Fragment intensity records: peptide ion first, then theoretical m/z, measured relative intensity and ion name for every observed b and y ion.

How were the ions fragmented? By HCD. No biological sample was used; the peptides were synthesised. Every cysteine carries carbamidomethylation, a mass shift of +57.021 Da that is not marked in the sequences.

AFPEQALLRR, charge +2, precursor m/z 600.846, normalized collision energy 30
175.119,1824 <y1>
219.113,682 <b2>
378.746,1699 <y6++>
491.793,9999 <y8++>
565.327,954 <y9++>
628.425,361 <y5>
756.484,171 <y6>
982.579,1083 <y8>
1026.573,1391 <b9>

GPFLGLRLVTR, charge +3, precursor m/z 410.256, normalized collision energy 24
155.081,1400 <b2>
175.119,71 <y1>
276.167,56 <y2>
302.150,975 <b3>
322.714,106 <y5++>
371.224,51 <b7++>
375.235,53 <y3>
379.256,191 <y6++>
407.767,5082 <y7++>
415.234,209 <b4>
464.309,5000 <y8++>
488.319,80 <y4>
537.843,9999 <y9++>
586.369,150 <y10++>

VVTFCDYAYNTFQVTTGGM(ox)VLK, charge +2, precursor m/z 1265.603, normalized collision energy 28
147.113,1229 <y1>
199.144,2357 <b2>
260.197,2120 <y2>
300.192,4306 <b3>
620.344,4931 <y6>
721.391,3691 <y7>
822.439,9999 <y8>
921.507,5082 <y9>
956.418,1243 <b8>
1049.566,4401 <y10>
1196.634,4438 <y11>
1297.682,1744 <y12>
1411.725,4357 <y13>
1574.788,3945 <y14>
1645.825,1595 <y15>

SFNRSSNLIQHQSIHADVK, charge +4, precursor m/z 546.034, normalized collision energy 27
147.113,1234 <y1>
235.108,527 <b2>
246.181,5170 <y2>
285.156,282 <y5++>
345.517,151 <y9+++>
361.208,164 <y3>
397.183,552 <b7++>
425.898,282 <y11+++>
432.245,616 <y4>
449.243,223 <y8++>
453.725,1091 <b8++>
463.593,186 <y12+++>
505.252,428 <b4>
510.267,288 <b9++>
517.773,2077 <y9++>
569.304,895 <y5>
574.296,732 <b10++>
581.802,1570 <y10++>
583.964,486 <b15+++>
592.284,150 <b5>
607.643,141 <b16+++>
638.344,2396 <y11++>
642.826,292 <b11++>
645.986,9999 <b17+++>
649.677,3903 <y17+++>
679.008,166 <b18+++>
694.886,629 <y12++>
698.699,668 <y18+++>
706.855,260 <b12++>
750.371,609 <b13++>
751.907,372 <y13++>
769.420,495 <y7>
793.359,2326 <b7>
806.913,434 <b14++>
897.479,317 <y8>
906.443,2170 <b8>
1019.527,513 <b9>
1034.538,202 <y9>
1147.585,267 <b10>